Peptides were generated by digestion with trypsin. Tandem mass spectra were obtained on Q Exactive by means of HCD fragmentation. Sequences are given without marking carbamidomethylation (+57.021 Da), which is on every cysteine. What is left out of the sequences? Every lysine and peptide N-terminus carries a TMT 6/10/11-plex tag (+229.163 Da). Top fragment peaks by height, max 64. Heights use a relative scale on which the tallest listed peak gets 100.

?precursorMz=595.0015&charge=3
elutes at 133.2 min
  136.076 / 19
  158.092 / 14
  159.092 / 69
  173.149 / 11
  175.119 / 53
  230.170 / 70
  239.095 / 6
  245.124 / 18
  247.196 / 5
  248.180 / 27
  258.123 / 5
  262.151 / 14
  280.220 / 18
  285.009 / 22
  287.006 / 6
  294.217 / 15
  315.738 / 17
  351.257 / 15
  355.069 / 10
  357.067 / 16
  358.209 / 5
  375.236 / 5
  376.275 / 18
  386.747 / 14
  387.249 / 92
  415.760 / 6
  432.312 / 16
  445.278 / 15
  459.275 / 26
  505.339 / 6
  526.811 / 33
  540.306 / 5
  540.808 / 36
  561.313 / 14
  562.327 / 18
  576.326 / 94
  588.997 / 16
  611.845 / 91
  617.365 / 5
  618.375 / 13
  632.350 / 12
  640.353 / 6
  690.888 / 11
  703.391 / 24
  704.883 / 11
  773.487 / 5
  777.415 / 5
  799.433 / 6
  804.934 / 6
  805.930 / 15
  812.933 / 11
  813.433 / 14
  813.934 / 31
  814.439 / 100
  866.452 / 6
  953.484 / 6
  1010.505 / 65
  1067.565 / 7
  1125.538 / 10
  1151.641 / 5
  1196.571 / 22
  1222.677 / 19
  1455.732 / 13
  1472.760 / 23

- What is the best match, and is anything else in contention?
  KADGSYAAWLSR
Assignment confidence: 99%

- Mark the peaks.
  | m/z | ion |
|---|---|
| 576.33 | b_7(2+) |
| 387.25 | b_3(2+) |
| 611.85 | b_8(2+) |
| 230.17 | cleaved tag |
| 159.09 | immonium W |
| 1010.51 | y_9 |
| 175.12 | y_1 |
| 540.81 | b_6(2+) |
| 459.28 | b_5(2+) |
| 703.39 | y_6 |
| 1196.57 | y_11 |
| 136.08 | immonium Y |
| 1222.68 | b_8 |
| 245.12 | y_2-NH3 |
| 589.00 | precursor-H2O(3+) |
| 294.22 | b_1(2+) |
| 158.09 | y_1-NH3 |
| 561.31 | y_4 |
| 262.15 | y_2 |
| 632.35 | y_5 |
| 704.88 | b_9(2+) |
| 1125.54 | y_10 |
| 866.45 | y_7 |
| 953.48 | y_8 |
| 415.76 | b_4(2+) |
| 358.21 | y_3-NH3 |
| 1151.64 | b_7 |
| 773.49 | b_3 |
| 258.12 | int AW |
| 375.24 | y_3 |

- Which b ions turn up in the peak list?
  b1, b3, b4, b5, b6, b7, b8 and b9.

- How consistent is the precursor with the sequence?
  Calculated m/z 595.0016 implies an error of -0.2 ppm.